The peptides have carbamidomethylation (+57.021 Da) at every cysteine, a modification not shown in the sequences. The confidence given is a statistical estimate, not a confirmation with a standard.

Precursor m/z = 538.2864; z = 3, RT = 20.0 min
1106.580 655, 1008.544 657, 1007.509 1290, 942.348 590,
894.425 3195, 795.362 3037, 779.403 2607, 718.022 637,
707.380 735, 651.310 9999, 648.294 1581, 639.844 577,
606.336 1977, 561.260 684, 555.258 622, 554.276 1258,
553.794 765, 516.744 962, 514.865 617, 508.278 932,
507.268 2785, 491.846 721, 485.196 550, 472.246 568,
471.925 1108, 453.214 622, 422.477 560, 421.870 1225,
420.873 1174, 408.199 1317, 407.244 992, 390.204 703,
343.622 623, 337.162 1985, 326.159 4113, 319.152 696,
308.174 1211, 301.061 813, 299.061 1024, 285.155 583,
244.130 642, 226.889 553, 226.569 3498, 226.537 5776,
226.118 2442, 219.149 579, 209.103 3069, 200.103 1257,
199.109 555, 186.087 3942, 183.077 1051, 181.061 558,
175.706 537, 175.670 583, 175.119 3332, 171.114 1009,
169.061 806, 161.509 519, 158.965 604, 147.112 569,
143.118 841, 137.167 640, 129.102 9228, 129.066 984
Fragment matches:
* 175.119 = y1 +R
* 453.214 = y3 +YD
* 651.310 = y5 +PT
* 326.159 = y5^2
* 779.403 = y6 +K
* 390.204 = y6^2
* 894.425 = y7 +D
* 1007.509 = y8 +L
* 1106.580 = y9 +V
* 553.794 = y9^2
* 707.380 = y12^2 +HAV
* 471.925 = y12^3
* 200.103 = b2 +AQ
* 337.162 = b3 +H
* 408.199 = b4 +A
* 507.268 = b5 +V
* 606.336 = b6 +V
* 183.077 = b2-NH3
* 319.152 = b3-H2O
* 308.174 = internal-HAV
* 407.244 = internal-HAVV
Candidate: AQHAVVLDKPTYDR (99%)
Mods: none; Chemical formula: C71H113N21O22; Backbone bonds with an ion: 10 of 13; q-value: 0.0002; Protein: 40S ribosomal protein S25 (FOMPIDRAFT_1022498, S8EII4); Position in protein: 31-44; Precursor neutral mass: 1611.837 Da; Order not fixed by the main ion series: A1-Q2, P10-T11, Y12-D13

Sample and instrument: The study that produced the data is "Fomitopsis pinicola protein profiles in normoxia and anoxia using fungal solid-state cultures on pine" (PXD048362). organism=Fomitopsis pinicola. The sample was digested using trypsin. Mass spectrometer: Orbitrap Exploris 480.